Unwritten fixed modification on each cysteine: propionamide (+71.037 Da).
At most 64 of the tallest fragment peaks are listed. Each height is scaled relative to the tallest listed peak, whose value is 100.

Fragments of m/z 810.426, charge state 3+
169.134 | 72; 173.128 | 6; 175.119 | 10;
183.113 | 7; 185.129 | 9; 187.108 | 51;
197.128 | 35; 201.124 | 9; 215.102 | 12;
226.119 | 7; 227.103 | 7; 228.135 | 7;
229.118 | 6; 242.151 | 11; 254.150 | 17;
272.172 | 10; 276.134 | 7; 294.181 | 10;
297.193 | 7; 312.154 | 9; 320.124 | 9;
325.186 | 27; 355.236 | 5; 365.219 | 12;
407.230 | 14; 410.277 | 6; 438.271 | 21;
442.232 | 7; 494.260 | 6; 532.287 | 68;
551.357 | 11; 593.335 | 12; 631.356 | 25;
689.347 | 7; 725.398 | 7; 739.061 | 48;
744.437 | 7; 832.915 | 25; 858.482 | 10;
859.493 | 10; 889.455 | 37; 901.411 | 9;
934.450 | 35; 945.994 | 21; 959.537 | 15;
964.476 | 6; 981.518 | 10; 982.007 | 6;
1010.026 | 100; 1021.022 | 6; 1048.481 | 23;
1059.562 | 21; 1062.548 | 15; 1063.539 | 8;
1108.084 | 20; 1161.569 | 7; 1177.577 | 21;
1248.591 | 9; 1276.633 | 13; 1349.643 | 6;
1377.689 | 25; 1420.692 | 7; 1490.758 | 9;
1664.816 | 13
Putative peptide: DVPVGAIICITVDKPEDVEAFK
Conf.: 99%
Modifications: only the fixed ones
Precursor neutral mass: 2428.256 Da
Order not shown by the fragments: D1-V2, P15-D17, F21-K22
Ions assigned:
internal VP-CO	169.134
internal TV-CO	173.128
y3++	183.113
internal AI	185.129
a2	187.108
internal VP	197.128
internal TV	201.124
b2	215.102
internal PE	227.103
internal VGA	228.135
internal VE	229.118
internal GAI	242.151
internal PVG	254.150
y2	294.181
b3	312.154
internal PVGA	325.186
internal GAII	355.236
y3	365.219
internal PVGAI	438.271
y4	494.260
internal PVGAII	551.357
y5	593.335
y12++	689.347
y20+++	739.061
y14++	832.915
y15++	889.455
y8	934.450
y16++	945.994
y17++	981.518
y18++	1010.026
y19++	1059.562
y9	1062.548
y20++	1108.084
y10	1177.577
y11	1276.633
y12	1377.689
y13	1490.758
y14	1664.816

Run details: The origin of the sample is Bos taurus. Digested with trypsin. The instrument was Q Exactive HF.